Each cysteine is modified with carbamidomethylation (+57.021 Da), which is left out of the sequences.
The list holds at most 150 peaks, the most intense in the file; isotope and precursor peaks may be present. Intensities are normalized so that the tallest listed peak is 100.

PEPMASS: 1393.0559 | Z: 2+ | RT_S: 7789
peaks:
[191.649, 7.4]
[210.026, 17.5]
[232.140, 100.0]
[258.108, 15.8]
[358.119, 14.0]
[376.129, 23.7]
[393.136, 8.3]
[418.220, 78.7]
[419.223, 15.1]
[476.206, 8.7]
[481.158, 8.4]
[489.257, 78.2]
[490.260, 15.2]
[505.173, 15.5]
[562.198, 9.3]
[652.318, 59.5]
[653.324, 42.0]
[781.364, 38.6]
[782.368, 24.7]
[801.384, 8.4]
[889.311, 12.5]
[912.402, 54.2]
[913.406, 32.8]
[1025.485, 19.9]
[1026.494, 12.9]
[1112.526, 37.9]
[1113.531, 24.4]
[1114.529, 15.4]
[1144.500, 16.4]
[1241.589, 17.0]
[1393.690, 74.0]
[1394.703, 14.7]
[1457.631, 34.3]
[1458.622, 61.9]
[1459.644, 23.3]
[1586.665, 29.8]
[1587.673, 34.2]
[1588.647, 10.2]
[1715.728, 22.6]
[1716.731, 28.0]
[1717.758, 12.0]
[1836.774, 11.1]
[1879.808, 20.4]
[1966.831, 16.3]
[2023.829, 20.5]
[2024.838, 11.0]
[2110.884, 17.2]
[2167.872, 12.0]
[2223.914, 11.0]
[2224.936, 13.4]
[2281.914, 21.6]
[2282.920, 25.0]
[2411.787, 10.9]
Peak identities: 232.140 y2, 258.108 QE internal, 358.119 b3-H2O, 376.129 b3, 418.220 y3, 419.223 y3 M+1, 489.257 y4, 490.260 y4 M+1, 505.173 b4, 562.198 b5, 652.318 y5, 653.324 y5 M+1, 781.364 y6, 782.368 y6 M+1, 889.311 b10-H2O, 912.402 y7, 913.406 y7 M+1, 1025.485 y8, 1026.494 y8 M+1, 1112.526 y9, 1113.531 y9 M+1, 1114.529 y9 M+2, 1457.631 y12, 1586.665 y13, 1587.673 y13 M+1, 1715.728 y14, 1716.731 y14 M+1, 2223.914 y20, 2224.936 y20 M+1
Proposed sequence: CSQEGGGSGSYEEGCQSLMEYAWGR (almost certain, 99%)
Formula: C113H165N33O44S3; Explained intensity: 67%; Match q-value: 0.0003; From protein: p53 apoptosis effector related to PMP-22 (PERP, Q96FX8); Position in protein: 51-75; Organism: Homo sapiens; Measured neutral mass: 2784.097 Da; Order not fixed by the main ion series: C1-Q3, G6-Y11, G14-Q16, G24-R25

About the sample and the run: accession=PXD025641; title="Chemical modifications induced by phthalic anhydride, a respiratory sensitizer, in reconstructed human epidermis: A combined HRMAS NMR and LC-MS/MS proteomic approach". Sample source (organism): Homo sapiens. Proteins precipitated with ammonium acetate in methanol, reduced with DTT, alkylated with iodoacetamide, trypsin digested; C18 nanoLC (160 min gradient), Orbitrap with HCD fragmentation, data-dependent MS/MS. Experimental condition: material: reconstructed human epidermis; treatment: phthalic anhydride (13C). The sample was digested using trypsin. Data were collected on Q Exactive HF.